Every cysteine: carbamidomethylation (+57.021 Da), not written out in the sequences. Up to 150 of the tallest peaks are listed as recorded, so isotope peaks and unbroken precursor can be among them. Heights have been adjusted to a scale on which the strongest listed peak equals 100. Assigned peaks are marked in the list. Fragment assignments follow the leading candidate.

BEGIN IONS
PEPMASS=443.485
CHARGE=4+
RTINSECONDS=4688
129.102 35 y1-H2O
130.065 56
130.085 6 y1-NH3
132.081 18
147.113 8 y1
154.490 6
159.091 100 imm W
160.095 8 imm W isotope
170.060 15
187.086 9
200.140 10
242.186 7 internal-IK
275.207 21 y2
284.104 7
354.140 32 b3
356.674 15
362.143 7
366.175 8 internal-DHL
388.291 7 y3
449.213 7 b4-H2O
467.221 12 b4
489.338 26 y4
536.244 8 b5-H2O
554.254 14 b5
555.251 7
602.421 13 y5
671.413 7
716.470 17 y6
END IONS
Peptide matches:
- TDHLSWEWNLTIKK (near certain, 99%)
Backbone bonds with an ion: 9 of 13; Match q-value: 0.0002

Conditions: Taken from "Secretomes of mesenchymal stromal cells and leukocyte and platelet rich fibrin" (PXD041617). In terms of species, the sample is from Homo sapiens. Experimental condition: material: L-PRF conditioned medium; extract: conditioned medium, 3 kDa ultrafiltration. The sample was digested using trypsin. Mass spectrometer LTQ Orbitrap Elite, fragmentation HCD.